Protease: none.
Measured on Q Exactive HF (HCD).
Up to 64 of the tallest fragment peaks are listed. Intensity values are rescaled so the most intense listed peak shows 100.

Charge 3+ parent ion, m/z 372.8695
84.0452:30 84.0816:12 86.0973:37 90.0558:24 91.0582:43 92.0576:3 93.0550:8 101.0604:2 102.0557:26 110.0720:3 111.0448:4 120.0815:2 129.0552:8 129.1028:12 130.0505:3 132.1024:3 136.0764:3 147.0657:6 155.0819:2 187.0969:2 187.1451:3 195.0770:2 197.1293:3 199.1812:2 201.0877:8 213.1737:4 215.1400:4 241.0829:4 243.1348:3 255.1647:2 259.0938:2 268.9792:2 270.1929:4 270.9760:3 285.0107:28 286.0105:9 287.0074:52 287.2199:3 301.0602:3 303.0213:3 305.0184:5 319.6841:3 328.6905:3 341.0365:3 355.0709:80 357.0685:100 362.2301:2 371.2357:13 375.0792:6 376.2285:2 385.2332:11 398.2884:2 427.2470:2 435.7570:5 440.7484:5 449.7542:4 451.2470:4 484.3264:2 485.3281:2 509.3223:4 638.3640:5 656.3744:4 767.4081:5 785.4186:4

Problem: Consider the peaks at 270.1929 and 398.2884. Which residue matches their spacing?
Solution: The interval measures 128.0955 and matches lysine (K), residue mass 128.0950.

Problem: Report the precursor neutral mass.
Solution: With 1.00728 as the proton mass, (m/z − 1.00728) × 3 = 1115.587 Da.

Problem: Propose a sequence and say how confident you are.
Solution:
- RLKEELEEA: 0.99

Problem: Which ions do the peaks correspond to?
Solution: y1 +A at 90.06, b2 +RL at 270.19, b3 +K at 398.29, b5 +EE at 656.37, b5++ at 328.69, b6++ +L at 385.23, b7++ +E at 449.75, y2-H2O at 201.09, b4-H2O at 509.32, b4-H2O++ at 255.16, b5-H2O at 638.36, b5-H2O++ at 319.68, b6-H2O++ at 376.23, b7-H2O++ at 440.75, E-H2O immonium at 84.05, K-NH3 immonium at 84.08, L/I immonium at 86.10, E immonium at 102.06

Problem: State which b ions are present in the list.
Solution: b2, b3, b5, b6 and b7.

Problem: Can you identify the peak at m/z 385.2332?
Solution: mz=385.2332; ion=b6++; description=the first 6 residues (RLKEEL), charge 2+

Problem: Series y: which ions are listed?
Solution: y1.